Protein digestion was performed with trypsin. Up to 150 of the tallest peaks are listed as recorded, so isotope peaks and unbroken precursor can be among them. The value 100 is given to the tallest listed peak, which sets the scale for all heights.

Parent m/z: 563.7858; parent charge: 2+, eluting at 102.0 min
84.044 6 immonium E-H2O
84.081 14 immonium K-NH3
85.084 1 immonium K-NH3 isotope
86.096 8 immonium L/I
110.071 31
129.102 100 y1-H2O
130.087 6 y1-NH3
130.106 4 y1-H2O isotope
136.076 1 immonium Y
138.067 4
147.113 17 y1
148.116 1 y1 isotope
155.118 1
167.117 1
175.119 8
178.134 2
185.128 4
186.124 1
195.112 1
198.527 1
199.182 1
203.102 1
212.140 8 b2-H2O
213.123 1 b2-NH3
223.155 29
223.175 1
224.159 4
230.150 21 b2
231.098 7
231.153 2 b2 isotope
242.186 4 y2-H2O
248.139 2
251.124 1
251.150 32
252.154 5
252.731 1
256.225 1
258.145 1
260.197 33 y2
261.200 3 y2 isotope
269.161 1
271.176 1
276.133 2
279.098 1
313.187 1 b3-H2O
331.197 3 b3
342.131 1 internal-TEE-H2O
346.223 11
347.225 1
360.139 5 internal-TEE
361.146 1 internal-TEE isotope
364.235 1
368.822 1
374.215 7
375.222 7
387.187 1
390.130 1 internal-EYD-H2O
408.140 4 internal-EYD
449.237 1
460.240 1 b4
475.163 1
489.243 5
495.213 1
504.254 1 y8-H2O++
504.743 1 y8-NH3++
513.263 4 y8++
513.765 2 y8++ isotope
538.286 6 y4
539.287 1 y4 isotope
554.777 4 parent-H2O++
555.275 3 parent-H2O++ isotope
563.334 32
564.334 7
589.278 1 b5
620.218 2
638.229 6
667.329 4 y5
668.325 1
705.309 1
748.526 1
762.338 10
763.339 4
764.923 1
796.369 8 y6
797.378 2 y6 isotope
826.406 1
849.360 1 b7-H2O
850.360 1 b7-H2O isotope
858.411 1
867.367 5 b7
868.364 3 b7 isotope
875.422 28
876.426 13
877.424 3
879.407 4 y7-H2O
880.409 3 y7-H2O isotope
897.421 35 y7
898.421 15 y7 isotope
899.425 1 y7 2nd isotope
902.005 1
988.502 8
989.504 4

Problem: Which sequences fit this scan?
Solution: {"TKTEEYDLK": "99%"}

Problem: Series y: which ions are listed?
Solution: y1, y2, y4, y5, y6, y7 and y8.

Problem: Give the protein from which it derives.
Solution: Tellurite resistance TerB family protein (AA973_02150, A0A1A9HA90, Helicobacter pylori), residues 32 to 40; it is shared, with other genes numbering 35.

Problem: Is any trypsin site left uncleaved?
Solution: Yes: after K2 (1 in all).